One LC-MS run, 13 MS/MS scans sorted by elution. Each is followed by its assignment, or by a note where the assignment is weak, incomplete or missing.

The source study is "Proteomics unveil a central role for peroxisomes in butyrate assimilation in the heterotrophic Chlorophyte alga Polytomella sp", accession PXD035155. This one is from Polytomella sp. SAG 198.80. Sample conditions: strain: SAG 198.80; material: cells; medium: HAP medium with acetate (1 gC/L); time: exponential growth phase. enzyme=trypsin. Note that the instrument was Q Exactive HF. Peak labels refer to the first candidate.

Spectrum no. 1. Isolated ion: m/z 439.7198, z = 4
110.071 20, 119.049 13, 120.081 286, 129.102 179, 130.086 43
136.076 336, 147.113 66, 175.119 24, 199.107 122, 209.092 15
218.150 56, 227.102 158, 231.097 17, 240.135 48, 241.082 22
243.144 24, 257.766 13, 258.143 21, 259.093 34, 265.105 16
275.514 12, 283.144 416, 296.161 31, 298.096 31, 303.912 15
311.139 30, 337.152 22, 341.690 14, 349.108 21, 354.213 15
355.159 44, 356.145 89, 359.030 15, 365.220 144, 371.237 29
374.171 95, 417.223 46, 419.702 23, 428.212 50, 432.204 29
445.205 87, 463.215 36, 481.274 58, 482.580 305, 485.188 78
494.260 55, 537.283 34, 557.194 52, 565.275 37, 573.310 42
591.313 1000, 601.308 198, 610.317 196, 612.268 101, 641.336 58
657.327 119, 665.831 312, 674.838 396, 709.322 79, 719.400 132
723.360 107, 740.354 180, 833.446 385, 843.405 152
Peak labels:
147.113,y1 +K
218.150,y2 +A
365.220,y3 +F
494.260,y4 +E
591.313,y5 +P
296.161,y5++
719.400,y6 +K
833.446,y7 +N
417.223,y7++
481.274,y8++ +K
610.317,y10++ +EE
674.838,y11++ +E
723.360,y12++ +P
482.580,y12+++
311.139,b2 +FY
129.102,y1-H2O
130.086,y1-NH3
573.310,y5-H2O
537.283,y9-NH3++
601.308,y10-H2O++
665.831,y11-H2O++
283.144,a2
199.107,int. PE-CO
209.092,int. PE-H2O
227.102,int. PE
231.097,int. EE-CO
240.135,int. EK-H2O
241.082,int. EE-H2O
243.144,int. KN
258.143,int. EK
259.093,int. EE
356.145,int. PEE
371.237,int. KNK
374.171,int. PEF
445.205,int. PEFA
485.188,int. PEEE
120.081,Imm-F
136.076,Imm-Y
Rank 1: FYPEEEKNKPEFAK (almost certain)
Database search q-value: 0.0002

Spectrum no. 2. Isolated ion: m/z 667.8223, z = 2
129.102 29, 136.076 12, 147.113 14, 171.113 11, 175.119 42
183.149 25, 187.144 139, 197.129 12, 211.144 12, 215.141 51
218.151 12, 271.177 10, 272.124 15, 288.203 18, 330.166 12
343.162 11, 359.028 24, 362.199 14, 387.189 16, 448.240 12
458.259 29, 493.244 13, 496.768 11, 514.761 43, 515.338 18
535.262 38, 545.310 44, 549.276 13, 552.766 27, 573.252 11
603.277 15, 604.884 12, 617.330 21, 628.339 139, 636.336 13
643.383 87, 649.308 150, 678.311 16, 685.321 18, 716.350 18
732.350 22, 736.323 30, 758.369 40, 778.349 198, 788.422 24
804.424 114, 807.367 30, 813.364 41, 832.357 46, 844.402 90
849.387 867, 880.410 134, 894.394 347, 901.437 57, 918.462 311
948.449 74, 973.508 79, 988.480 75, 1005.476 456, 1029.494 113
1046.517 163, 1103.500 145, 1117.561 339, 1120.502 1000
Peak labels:
175.119,y1 +R
288.203,y2 +L
535.262,y4 +SC(+57.02)
649.308,y5 +N
778.349,y6 +E
849.387,y7 +A
948.449,y8 +V
1005.476,y9 +G
1120.502,y10 +D
215.141,b2 +TL
330.166,b3 +D
387.189,b4 +G
271.177,y2-NH3
832.357,y7-NH3
197.129,b2-H2O
187.144,a2
171.113,int. VA
272.124,int. DGV
343.162,int. DGVA
Rank 1: TLDGVAENSC(+57.02)LR (almost certain)
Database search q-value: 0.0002

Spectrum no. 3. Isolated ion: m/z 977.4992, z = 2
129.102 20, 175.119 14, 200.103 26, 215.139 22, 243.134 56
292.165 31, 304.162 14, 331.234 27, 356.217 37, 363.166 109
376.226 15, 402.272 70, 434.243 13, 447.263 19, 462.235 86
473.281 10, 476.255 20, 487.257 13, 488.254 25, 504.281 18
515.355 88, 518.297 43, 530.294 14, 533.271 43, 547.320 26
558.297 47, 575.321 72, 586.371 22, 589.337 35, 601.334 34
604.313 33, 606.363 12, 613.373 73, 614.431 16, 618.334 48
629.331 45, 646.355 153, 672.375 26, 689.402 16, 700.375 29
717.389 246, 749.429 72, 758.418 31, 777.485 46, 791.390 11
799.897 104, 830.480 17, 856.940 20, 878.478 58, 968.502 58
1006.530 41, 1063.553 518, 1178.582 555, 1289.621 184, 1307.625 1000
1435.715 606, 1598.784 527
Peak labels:
175.119,y1 +R
586.371,y5
749.429,y6 +Y
878.478,y7 +E
1006.530,y8 +Q
1063.553,y9 +G
1178.582,y10 +D
1307.625,y11 +E
1435.715,y12 +K
1598.784,y13 +Y
799.897,y13++
243.134,b2 +EL
356.217,b3 +I
1289.621,y11-H2O
791.390,y13-NH3++
758.418,b6-H2O
215.139,a2
968.502,p-H2O++
200.103,int. AQ
292.165,int. YK
363.166,int. YAQ
462.235,int. YAQV
Rank 1: ELIYKEDGQEYAQVIR (almost certain)
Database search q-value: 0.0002

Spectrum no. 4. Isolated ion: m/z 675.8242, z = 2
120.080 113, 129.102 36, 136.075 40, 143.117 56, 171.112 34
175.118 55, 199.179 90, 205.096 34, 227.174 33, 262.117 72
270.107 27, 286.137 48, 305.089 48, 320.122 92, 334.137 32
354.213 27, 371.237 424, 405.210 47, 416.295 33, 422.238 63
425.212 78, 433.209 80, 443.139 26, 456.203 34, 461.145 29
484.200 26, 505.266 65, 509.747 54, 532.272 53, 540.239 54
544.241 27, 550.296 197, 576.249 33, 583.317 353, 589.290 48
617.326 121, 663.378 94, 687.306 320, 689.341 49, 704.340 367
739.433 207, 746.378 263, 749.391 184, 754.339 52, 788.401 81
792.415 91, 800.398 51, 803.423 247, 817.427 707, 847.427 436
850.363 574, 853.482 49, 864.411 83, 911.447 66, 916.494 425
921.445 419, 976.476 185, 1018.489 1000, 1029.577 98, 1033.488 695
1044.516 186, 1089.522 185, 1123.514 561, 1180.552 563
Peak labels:
175.118,y1 +R
505.266,y5
749.391,y7 +ML
864.411,y8 +D
921.445,y9 +G
1018.489,y10 +P
509.747,y10++
1089.522,y11 +A
262.117,b2 +FN
270.107,int. PGD
120.080,Imm-F
Rank 1: FNAPGDMLVSGSR (almost certain)
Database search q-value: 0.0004

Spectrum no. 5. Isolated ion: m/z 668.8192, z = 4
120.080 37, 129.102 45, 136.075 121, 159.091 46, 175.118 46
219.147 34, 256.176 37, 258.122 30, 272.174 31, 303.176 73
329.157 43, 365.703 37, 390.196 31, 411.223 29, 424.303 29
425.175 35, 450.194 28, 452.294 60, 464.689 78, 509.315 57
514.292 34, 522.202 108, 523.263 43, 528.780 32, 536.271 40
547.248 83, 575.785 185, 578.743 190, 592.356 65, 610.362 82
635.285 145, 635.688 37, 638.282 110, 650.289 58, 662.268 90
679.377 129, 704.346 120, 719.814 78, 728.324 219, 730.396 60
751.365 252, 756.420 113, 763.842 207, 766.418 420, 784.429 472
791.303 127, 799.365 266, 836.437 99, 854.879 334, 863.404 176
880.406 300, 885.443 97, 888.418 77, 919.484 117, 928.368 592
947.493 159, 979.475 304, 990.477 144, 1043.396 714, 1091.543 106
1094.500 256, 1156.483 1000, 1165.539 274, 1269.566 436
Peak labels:
175.118,y1 +R
303.176,y3 +GA
547.248,y5 +ED
662.268,y6 +D
791.303,y7 +E
928.368,y8 +H
464.689,y8++
1043.396,y9 +D
522.202,y9++
1156.483,y10 +L
578.743,y10++
1269.566,y11 +I
635.285,y11++
728.324,y12++ +W
763.842,y13++ +A
799.365,y14++ +A
863.404,y15++ +Q
256.176,b2 +RV
452.294,b4 +PV
509.315,b5 +G
610.362,b6 +T
784.429,b8 +SS
947.493,b9 +Y
719.814,y12-NH3++
854.879,y15-NH3++
120.080,b2-NH3++
592.356,b6-H2O
679.377,b7-H2O
766.418,b8-H2O
424.303,a4
258.122,int. AW
329.157,int. AAW
450.194,int. SYQA
136.075,Imm-Y
159.091,Imm-W
Rank 1: RVPVGTSSYQAAWILDHEDEDGAR (almost certain)
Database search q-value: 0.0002

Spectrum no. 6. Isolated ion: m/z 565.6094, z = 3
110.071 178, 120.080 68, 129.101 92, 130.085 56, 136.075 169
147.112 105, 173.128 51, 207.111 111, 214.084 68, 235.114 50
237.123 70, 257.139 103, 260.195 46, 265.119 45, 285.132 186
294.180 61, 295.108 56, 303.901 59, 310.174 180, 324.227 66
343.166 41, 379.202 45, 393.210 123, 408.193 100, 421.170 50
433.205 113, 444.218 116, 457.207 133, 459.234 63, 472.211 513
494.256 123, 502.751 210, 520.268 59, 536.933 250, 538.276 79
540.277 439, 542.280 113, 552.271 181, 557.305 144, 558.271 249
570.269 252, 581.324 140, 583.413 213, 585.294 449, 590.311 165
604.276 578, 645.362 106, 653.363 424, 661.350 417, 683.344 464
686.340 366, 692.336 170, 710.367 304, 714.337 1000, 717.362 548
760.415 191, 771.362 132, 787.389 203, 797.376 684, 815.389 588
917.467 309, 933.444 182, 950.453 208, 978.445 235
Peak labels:
147.112,y1 +K
310.174,y2 +Y
457.207,y3 +M(+15.99)
604.276,y4 +F
717.362,y5 +L
472.211,b4
585.294,b5 +L
714.337,b6 +E
815.389,b7 +T
408.193,b7++
978.445,b8 +Y
129.101,y1-H2O
130.085,y1-NH3
393.210,y3-CH4SO
540.277,y4-CH4SO
653.363,y5-CH4SO
917.467,y7-CH4SO
797.376,b7-H2O
444.218,a4
686.340,a6
787.389,a7
950.453,a8
237.123,int. TY-CO
265.119,int. TY
295.108,int. FM(+15.99)
120.080,Imm-F
136.075,Imm-Y
Rank 1: GREELETYLFM(+15.99)YK (almost certain)
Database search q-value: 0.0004

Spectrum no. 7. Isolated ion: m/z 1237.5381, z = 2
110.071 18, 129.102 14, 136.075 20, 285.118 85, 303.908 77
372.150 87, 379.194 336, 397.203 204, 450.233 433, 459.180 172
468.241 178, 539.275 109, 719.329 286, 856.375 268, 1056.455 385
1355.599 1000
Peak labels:
285.118,y2 +HE
372.150,y3 +S
459.180,y4 +S
719.329,y6 +FI
856.375,y7 +H
1056.455,y9 +AE
1355.599,y12 +GLE
397.203,b4-NH3
468.241,b5-NH3
539.275,b6-NH3
110.071,Imm-H
Rank 1: QAITAAGSGC(+57.02)MAGLEAEHFISSHE (highly likely)
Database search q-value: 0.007

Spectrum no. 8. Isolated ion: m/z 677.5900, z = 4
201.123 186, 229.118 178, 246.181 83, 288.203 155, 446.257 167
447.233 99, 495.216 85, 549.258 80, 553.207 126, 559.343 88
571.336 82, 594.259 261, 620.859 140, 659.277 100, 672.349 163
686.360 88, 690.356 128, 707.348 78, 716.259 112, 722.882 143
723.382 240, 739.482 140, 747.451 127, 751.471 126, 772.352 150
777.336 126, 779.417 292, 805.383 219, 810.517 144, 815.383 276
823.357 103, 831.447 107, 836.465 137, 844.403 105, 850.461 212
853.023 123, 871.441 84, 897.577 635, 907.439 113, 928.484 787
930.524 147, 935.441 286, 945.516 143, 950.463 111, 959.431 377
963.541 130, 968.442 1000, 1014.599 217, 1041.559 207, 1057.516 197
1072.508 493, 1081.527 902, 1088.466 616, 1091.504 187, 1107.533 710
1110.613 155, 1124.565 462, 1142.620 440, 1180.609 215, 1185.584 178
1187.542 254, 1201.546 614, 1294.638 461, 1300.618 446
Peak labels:
447.233,y3 +HYK
690.356,y5 +KD
805.383,y6 +D
968.442,y7 +Y
1081.527,y8 +L
1294.638,y10 +NV
229.118,b2 +VE
1072.508,b9
1187.542,b10 +D
1300.618,b11 +L
707.348,b12++ +L
672.349,y5-H2O
201.123,a2
495.216,int. EDIH
594.259,int. PFYAD
Rank 1: VEDIHPFYADLLNVLYDKDHYK (almost certain)
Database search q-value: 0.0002
Likely interfering peptide: VNTLLEDIWPR, 2+, precursor 678.37. Ions: y4 571.336, y5 686.360, y7 928.484, y9 1142.620

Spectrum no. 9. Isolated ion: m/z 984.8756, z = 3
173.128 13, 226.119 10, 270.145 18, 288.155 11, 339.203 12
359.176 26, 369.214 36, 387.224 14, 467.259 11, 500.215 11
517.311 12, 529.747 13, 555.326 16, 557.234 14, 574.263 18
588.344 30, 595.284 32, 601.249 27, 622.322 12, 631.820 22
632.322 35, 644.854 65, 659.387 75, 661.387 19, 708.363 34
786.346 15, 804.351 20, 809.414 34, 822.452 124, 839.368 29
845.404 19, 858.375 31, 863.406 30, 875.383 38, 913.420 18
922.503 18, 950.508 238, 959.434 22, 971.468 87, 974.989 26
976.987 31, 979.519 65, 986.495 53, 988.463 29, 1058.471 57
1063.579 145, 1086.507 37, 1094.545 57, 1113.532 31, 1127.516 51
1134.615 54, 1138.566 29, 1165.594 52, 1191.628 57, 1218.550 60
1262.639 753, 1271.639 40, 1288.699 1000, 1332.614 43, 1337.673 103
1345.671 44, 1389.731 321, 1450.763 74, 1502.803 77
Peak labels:
517.311,y4
588.344,y5 +A
659.387,y6 +A
822.452,y7 +Y
950.508,y8 +Q
1063.579,y9 +L
1134.615,y10 +A
1191.628,y11 +G
1288.699,y12 +P
644.854,y12++
1389.731,y13 +T
1502.803,y14 +L
288.155,b3 +SIS
387.224,b4 +V
1450.763,b15
270.145,b3-H2O
369.214,b4-H2O
173.128,a2
226.119,int. PGA
339.203,int. PGAL
467.259,int. PGALQ
Rank 1: SISVLGSVIGAHSEILTPGALQYAATLQR (highly likely)
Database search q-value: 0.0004

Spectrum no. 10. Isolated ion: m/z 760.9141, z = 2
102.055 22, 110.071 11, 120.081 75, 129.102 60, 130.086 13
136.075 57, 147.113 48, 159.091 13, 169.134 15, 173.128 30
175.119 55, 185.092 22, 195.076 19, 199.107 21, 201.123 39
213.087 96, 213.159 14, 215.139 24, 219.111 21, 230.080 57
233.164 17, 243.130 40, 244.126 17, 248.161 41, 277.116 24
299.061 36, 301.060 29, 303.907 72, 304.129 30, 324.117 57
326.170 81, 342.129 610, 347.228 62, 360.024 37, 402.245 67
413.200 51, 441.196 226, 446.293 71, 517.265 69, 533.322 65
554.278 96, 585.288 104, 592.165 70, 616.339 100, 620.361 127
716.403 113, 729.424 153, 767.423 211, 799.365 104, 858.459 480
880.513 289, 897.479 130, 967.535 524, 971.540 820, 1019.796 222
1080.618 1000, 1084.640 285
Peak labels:
147.113,y1 +K
248.161,y2 +T
347.228,y3 +V
446.293,y4 +V
533.322,y5 +S
620.361,y6 +S
767.423,y7 +F
880.513,y8 +L
967.535,y9 +S
1080.618,y10 +L
213.087,b2 +DP
342.129,b3 +E
441.196,b4 +V
554.278,b5 +L
129.102,y1-H2O
130.086,y1-NH3
195.076,b2-H2O
324.117,b3-H2O
185.092,a2
413.200,a4
173.128,int. LS-CO
201.123,int. LS
213.159,int. VL
326.170,int. PEV
102.055,Imm-E
120.081,Imm-F
Rank 1: DPEVLSLFSSVVTK (almost certain)
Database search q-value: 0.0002

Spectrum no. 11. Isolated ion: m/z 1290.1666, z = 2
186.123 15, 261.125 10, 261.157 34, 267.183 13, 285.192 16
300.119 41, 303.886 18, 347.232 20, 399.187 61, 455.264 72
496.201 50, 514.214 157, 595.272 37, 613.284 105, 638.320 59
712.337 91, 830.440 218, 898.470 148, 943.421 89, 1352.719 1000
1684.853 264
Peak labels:
261.157,y2 +NK
638.320,y5 +DYV
898.470,y7 +FL
1352.719,y11
186.123,b2 +GK
285.192,b3 +V
267.183,b3-H2O
300.119,int. PSD
399.187,int. VPSD
455.264,int. PPFL
514.214,int. PSDVD
613.284,int. PSDVDV
Rank 1: GKVPSDVDVVC(+57.02)APPFLFLDYVNK (highly likely)
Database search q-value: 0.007

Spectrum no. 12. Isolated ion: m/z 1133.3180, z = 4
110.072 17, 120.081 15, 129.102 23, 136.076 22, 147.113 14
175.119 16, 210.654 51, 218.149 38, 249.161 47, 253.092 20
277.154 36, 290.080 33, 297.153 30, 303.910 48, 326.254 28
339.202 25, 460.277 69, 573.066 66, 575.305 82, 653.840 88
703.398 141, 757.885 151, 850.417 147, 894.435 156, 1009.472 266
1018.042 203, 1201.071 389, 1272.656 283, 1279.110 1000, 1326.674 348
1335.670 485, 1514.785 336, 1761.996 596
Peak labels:
147.113,y1 +K
218.149,y2 +A
460.277,y4 +EI
575.305,y5 +D
703.398,y6 +K
1272.656,y11
1514.785,y13 +NQ
757.885,y13++
277.154,b2 +IY
129.102,y1-H2O
249.161,a2
110.072,Imm-H
120.081,Imm-F
136.076,Imm-Y
Rank 1: IYC(+57.02)EETGDNKWAALLDHLVGNVGIVFTNQDLNQVKDEIAK (about even)

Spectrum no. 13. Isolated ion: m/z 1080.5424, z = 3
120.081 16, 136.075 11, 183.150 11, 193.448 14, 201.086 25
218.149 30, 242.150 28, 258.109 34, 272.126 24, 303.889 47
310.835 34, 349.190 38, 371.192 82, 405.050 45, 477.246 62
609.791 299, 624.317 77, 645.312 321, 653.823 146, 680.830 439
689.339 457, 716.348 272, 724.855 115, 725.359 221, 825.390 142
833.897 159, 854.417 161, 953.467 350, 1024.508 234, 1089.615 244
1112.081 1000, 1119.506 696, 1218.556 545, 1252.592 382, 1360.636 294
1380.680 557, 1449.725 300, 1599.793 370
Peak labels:
218.149,y2 +AK
1380.680,y27++
1119.506,b11
1218.556,b12 +V
609.791,b12++
645.312,b13++ +A
1360.636,b14 +A
680.830,b14++
716.348,b15++ +A
349.190,b4-H2O
201.086,int. AE
242.150,int. LQ
258.109,int. QE
272.126,int. AAE
371.192,int. LQE
120.081,Imm-F
Rank 1: (-17.03)-QLAAIHESDGNVAAAAEVLQEVAVETFGAM(+15.99)AK (about even); alternatively (-17.03)-QLAAIH(+15.99)ESDGNVAAAAEVLQEVAVETFGAMAK (less likely)
The site of the modification is ambiguous.